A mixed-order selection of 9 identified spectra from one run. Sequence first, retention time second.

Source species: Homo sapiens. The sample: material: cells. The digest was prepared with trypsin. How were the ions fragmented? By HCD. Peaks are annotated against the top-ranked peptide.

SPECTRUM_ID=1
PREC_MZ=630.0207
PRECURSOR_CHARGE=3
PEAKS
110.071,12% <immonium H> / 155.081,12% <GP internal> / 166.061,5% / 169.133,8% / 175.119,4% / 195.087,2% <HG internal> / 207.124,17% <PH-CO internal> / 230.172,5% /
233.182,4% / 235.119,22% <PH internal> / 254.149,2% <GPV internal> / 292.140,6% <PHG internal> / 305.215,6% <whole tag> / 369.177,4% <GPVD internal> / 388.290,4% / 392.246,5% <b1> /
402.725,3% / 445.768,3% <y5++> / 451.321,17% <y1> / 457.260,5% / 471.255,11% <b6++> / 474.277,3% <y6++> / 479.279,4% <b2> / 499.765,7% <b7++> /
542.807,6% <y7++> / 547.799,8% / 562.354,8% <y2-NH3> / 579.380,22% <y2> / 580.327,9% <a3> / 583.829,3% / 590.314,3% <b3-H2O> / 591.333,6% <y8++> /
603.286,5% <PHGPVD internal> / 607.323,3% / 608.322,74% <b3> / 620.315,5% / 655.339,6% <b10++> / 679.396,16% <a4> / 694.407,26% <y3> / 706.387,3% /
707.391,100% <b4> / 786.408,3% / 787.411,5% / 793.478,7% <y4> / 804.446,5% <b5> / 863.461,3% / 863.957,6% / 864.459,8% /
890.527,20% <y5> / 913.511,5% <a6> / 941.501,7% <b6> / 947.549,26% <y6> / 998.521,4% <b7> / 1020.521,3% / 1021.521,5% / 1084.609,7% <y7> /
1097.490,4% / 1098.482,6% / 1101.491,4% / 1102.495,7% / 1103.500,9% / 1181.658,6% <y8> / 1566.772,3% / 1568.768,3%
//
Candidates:
#1 [TMTpro]-SSEVPHGPVDQK[TMTpro] - 99%
Eluted at 19.3 min

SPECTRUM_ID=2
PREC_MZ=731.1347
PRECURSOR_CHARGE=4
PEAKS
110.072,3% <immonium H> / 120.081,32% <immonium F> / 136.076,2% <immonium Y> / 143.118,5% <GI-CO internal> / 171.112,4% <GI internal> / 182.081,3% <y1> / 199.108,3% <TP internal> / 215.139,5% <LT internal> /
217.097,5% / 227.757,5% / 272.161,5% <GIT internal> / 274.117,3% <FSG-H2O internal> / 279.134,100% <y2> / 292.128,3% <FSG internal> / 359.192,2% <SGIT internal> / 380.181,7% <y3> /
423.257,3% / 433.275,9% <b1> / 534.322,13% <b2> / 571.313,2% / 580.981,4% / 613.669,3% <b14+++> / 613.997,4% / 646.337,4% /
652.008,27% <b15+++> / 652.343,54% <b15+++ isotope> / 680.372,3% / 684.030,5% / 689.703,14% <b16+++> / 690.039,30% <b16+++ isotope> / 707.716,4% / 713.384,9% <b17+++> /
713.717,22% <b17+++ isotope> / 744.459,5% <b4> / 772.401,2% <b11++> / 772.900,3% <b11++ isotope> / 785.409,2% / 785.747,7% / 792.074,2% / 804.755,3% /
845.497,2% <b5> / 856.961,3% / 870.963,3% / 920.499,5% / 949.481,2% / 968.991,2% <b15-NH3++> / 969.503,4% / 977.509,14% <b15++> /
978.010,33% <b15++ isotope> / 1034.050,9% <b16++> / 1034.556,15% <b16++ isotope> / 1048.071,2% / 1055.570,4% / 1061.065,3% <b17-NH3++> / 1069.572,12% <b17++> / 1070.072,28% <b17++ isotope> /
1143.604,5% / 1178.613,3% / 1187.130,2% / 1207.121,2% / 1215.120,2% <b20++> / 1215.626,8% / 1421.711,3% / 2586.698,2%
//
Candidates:
#1 [TMTpro]-QTPLTC[Carbamidomethyl]SGHTRPVVDLAFSGITPY - 99%
Eluted at 80.2 min

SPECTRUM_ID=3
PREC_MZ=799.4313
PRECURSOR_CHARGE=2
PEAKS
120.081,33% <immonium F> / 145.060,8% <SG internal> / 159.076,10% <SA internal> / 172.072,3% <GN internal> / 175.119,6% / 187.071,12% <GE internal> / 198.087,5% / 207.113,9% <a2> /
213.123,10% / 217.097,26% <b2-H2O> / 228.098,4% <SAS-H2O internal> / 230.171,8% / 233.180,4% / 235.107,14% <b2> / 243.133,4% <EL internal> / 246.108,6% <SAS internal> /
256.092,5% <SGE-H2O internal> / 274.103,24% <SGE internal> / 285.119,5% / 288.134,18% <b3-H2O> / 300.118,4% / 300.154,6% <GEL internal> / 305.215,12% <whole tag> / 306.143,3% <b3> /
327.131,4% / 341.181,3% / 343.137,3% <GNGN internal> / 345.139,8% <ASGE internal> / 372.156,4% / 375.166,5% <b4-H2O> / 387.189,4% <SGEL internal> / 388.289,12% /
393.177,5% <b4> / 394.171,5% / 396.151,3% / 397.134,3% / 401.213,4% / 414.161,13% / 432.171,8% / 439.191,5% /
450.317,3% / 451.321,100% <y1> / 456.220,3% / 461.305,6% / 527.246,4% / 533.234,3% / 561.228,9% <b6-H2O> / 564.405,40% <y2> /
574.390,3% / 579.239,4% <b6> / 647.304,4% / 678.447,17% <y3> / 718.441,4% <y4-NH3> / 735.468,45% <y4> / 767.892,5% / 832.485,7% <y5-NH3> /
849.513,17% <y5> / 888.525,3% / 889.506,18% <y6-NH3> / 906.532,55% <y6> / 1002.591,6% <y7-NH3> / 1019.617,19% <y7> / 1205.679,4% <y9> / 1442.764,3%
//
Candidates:
#1 FSASGELGNGNIK[TMTpro] - 99%
Eluted at 33.0 min

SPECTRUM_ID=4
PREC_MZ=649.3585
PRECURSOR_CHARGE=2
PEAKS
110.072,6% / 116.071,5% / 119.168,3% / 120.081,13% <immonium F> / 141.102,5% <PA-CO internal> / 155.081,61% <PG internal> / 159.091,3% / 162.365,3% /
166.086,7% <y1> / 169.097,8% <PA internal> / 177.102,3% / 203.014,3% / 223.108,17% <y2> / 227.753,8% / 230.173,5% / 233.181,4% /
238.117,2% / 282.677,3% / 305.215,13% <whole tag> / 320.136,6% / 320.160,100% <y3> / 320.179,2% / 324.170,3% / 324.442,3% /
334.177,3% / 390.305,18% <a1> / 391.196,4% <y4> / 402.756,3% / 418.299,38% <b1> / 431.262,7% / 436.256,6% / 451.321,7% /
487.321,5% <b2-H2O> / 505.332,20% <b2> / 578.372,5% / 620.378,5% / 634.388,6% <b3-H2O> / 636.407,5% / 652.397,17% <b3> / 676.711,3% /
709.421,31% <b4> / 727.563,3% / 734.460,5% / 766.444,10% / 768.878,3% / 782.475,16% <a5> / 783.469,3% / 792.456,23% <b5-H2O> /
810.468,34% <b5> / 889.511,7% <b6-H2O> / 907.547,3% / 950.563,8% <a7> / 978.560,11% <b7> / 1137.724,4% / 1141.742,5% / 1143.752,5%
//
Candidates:
#1 [TMTpro]-ISFGTPAPGF - 99%
Eluted at 80.9 min

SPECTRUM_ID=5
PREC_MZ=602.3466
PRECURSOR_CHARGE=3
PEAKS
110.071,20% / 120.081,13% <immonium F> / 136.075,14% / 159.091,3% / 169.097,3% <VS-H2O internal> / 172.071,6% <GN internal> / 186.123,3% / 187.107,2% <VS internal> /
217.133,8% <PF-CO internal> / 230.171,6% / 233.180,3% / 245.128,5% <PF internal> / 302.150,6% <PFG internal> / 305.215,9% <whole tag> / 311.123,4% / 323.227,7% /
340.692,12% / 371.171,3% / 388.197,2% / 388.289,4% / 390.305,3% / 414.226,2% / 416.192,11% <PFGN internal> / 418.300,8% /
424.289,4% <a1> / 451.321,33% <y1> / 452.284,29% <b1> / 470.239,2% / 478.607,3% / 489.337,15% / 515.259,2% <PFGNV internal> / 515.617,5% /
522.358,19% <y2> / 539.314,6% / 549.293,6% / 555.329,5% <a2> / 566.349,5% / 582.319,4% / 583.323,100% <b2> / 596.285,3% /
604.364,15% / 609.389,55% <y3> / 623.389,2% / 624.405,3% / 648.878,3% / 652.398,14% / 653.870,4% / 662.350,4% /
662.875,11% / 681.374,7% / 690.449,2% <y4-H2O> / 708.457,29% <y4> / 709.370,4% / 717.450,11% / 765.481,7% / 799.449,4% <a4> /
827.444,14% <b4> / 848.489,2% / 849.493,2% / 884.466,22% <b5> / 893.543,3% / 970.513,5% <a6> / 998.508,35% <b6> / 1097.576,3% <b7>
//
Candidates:
#1 [TMTpro]-FMPFGNVVSAK[TMTpro] - 99%
Eluted at 82.4 min

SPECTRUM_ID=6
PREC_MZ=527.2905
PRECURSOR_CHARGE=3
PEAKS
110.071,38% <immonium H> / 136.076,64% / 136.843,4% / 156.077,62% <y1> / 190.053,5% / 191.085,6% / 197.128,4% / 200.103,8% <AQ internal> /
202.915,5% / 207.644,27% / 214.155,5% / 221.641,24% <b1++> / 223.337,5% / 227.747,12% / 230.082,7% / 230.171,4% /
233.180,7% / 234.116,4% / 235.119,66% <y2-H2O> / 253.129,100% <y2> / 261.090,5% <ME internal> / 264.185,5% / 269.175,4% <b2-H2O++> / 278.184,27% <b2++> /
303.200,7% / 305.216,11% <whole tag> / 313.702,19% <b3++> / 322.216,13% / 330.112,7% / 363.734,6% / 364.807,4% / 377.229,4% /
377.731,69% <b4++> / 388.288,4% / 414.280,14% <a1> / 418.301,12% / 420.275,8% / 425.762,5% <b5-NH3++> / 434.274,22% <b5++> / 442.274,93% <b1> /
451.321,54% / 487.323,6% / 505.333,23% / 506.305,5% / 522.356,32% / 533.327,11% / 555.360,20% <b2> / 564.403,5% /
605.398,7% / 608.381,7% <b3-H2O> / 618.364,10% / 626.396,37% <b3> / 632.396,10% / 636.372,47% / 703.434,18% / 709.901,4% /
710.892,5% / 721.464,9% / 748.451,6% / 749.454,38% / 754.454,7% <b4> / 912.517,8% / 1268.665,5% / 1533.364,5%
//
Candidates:
#1 [TMTpro]-HLAQLMESIPH - 99%
Eluted at 64.2 min

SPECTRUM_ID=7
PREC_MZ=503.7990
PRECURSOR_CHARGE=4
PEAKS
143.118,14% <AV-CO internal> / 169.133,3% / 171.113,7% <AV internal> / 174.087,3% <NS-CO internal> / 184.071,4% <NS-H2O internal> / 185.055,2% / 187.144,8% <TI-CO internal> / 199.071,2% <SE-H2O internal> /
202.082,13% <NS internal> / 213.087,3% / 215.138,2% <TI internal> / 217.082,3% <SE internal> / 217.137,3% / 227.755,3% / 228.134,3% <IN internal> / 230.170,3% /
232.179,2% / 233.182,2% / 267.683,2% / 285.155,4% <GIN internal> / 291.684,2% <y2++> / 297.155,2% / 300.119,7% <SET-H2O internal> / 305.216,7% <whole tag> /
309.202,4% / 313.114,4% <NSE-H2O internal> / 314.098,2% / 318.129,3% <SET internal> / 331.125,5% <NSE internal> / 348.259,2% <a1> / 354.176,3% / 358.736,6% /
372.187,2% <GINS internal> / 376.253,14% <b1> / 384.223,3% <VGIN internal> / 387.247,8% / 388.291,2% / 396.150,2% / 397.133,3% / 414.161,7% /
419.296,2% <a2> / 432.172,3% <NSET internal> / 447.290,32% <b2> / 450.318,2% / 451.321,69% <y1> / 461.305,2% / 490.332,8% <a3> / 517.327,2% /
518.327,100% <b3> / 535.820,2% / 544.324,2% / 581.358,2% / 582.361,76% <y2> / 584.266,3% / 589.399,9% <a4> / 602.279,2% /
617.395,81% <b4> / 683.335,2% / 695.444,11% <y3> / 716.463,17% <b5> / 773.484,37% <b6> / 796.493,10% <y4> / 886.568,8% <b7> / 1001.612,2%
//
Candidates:
#1 [TMTpro]-AAAVVGINSETIMK[TMTpro] - 99%
Eluted at 65.0 min

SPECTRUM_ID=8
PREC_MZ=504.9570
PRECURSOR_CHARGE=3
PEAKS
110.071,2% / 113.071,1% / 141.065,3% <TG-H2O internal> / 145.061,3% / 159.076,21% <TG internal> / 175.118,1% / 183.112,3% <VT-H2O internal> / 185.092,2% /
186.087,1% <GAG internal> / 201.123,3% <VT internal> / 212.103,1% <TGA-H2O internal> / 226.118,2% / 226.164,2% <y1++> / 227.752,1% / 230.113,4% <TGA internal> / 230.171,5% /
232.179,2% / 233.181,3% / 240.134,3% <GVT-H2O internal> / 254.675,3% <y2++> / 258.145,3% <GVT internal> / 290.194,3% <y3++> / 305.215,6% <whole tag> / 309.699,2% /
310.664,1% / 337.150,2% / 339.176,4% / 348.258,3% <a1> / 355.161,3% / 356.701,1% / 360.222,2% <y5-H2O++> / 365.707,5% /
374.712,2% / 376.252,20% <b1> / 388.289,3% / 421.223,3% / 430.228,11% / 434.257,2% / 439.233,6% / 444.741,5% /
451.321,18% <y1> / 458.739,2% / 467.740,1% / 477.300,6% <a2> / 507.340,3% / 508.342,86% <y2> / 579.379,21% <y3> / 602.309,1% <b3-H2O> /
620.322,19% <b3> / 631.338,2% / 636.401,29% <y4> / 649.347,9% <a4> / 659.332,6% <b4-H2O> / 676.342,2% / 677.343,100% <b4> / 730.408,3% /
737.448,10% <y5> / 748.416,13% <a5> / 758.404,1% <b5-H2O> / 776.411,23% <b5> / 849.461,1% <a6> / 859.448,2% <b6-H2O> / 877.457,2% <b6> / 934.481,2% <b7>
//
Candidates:
#1 [TMTpro]-AEN[Deamidated]GVTGAGK[TMTpro] - 98%
Eluted at 16.0 min

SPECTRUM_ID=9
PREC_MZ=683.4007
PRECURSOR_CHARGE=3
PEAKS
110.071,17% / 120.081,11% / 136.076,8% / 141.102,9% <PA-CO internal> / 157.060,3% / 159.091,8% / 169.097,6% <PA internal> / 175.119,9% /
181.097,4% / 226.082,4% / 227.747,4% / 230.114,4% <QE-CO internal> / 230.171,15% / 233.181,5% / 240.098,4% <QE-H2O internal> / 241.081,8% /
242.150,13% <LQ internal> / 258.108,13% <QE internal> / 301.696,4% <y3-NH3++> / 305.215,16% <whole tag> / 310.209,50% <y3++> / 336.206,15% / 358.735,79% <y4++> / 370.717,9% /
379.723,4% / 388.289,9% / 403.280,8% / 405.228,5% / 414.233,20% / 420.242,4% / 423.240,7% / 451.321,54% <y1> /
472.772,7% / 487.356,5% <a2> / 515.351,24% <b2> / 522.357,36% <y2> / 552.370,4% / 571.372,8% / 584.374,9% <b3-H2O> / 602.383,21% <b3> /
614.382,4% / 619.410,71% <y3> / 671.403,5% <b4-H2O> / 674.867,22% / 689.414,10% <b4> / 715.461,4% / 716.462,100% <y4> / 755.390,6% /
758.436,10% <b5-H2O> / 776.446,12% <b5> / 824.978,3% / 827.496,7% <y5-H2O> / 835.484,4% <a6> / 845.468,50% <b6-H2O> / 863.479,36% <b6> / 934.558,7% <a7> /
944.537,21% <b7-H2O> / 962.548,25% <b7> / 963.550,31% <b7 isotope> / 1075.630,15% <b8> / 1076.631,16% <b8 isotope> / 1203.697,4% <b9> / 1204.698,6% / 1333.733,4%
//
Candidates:
#1 [TMTpro]-PLSSSSVLQEPPAK[TMTpro] - 99%
Eluted at 54.8 min